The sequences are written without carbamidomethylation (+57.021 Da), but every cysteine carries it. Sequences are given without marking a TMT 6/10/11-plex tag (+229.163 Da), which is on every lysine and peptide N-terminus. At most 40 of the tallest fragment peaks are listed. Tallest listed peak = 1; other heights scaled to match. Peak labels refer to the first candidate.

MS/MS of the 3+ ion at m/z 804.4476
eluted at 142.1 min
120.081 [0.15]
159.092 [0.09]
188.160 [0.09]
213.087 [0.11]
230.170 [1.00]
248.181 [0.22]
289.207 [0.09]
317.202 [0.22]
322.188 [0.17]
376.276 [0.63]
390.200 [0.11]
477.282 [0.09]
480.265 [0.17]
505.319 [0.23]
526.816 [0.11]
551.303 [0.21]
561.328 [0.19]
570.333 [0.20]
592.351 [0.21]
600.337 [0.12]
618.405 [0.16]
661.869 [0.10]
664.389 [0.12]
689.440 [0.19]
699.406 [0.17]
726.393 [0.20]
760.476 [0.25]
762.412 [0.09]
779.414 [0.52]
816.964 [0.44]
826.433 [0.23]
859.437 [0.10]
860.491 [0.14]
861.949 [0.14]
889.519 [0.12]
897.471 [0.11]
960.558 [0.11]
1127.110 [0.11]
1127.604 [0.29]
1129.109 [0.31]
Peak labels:
230.170: tag ion
289.207: a1
317.202: b1
376.276: y1
480.265: b2
505.319: y2
551.303: b3
618.405: y3
661.869: b8²⁺
664.389: b4
689.440: y4
726.393: b9²⁺
760.476: y5
779.414: b5
816.964: y11²⁺
826.433: b11²⁺
861.949: b12²⁺
889.519: y6
897.471: b13²⁺
960.558: y7
Proposed sequence: SYALDGKEEAEAALEK 99%
PTMs: only the fixed ones
Elemental formula: C98[13C]12H178N21[15N]3O35
Monoisotopic mass: 2410.3200 Da
Precursor error: +0.4 ppm
Matched intensity: 63%
Cleavages seen: 13 of 15
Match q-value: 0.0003
Protein: Regulator of microtubule dynamics protein 3 (RMDN3, Q96TC7)
Organism: Homo sapiens
Precursor neutral mass: 2410.321 Da

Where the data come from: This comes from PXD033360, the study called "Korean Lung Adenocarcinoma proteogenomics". Biological source: Homo sapiens. Conditions of this sample: material: lung tissue; clinical group: never-smoker lung adenocarcinoma without EGFR or ALK alteration; extract: tryptic peptides, high-pH reversed-phase fraction, global proteome; fraction: 5. Peptides were produced with trypsin as the protease. Mass spectrometer Q Exactive, fragmentation HCD.